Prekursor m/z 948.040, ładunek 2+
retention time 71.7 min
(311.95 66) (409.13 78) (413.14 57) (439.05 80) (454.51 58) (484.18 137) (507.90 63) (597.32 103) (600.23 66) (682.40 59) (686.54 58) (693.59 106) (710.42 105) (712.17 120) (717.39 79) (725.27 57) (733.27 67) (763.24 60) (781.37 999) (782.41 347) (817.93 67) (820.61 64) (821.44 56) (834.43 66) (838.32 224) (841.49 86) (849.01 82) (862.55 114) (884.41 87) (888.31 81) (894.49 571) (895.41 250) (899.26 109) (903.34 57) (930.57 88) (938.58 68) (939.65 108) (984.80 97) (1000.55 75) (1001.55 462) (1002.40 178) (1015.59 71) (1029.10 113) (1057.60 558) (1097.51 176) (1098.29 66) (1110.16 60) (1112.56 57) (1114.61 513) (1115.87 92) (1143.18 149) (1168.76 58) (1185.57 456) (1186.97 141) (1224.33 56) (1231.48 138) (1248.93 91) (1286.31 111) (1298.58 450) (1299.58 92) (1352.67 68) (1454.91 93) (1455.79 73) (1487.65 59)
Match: VLIDGVLQYLPFQAAGGK[Label:13C(6)] 90%
Modifications: a heavy SILAC label on K18 | Elemental formula: C83[13C]6H141N21O24 | Calculated mass: 1894.0660 Da | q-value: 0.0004 | Observed mass: 1894.065 Da | Stretches of unproven order: V1-D4, G5-V6, P11-Q13, A14-K18
Labelled peaks: 781.37: y8, 894.49: y9, 1057.60: y10, 1114.61: b10, 1001.55: b9, 1185.57: y11, 1298.58: y12, 782.41: y8 13C, 895.41: y9 13C, 838.32: b8, 1002.40: b9 13C, 1097.51: b10-NH3, 710.42: b7, 597.32: b6, 1454.91: y14, 1299.58: y12 13C, 409.13: y5, 1455.79: y14 13C, 682.40: a7, 413.14: a4

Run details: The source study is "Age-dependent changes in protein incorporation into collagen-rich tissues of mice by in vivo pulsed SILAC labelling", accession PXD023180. organism=Mus musculus. The sample was digested using trypsin. Fragmentation type: CID. The fragment scans are low resolution (about ±0.5 m/z).